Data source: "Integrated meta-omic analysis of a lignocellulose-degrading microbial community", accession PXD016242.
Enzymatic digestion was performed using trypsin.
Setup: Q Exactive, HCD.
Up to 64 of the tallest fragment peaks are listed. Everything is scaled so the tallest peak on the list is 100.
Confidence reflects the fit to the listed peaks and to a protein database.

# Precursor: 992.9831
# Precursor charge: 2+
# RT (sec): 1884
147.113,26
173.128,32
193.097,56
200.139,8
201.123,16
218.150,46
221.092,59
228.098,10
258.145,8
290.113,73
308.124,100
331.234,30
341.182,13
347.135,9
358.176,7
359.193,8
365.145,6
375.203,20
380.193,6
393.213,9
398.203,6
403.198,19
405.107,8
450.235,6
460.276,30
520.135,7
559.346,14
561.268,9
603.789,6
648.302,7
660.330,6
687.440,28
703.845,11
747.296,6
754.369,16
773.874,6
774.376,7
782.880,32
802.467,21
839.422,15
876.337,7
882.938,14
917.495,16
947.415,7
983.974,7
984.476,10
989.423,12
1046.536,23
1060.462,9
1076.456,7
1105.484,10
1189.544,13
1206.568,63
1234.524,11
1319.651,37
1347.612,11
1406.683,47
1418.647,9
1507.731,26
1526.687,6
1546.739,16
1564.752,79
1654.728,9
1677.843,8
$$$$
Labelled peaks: 147.113 -> y1, 218.150 -> y2, 331.234 -> y3, 460.276 -> y4, 559.346 -> y5, 687.440 -> y6, 802.467 -> y7, 917.495 -> y8, 1046.536 -> y9, 1206.568 -> y10, 603.789 -> y10++, 1319.651 -> y11, 660.330 -> y11++, 1406.683 -> y12, 703.845 -> y12++, 1507.731 -> y13, 754.369 -> y13++, 1564.752 -> y14, 782.880 -> y14++, 1677.843 -> y15, 839.422 -> y15++, 882.938 -> y16++, 221.092 -> b2, 308.124 -> b3, 1654.728 -> b15, 200.139 -> y2-H2O, 201.123 -> y2-NH3, 1189.544 -> y10-NH3, 1546.739 -> y14-H2O, 773.874 -> y14-H2O++, 290.113 -> b3-H2O, 403.198 -> b4-H2O, 561.268 -> b6-H2O, 648.302 -> b7-H2O, 193.097 -> a2, 983.974 -> prec-H2O++, 984.476 -> prec-NH3++, 258.145 -> internal-SIG, 359.193 -> internal-SIGT, 405.107 -> internal-C(cam)ED, 520.135 -> internal-C(cam)EDD, 774.376 -> y14-H2O++ 13C
Top candidate: GYSIGTSLC(cam)EDDKVELAK (prob. 0.99)
Modified residues: carbamidomethylation on C9 | Molecular formula: C84H137N21O32S | Mass error: +2.9 ppm | Bond coverage: 16 of 17 | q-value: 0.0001 | From protein: Phosphoglycerate kinase (pgk, A3DBQ0) | Position in protein: 234-251 | Order not shown by the fragments: G1-Y2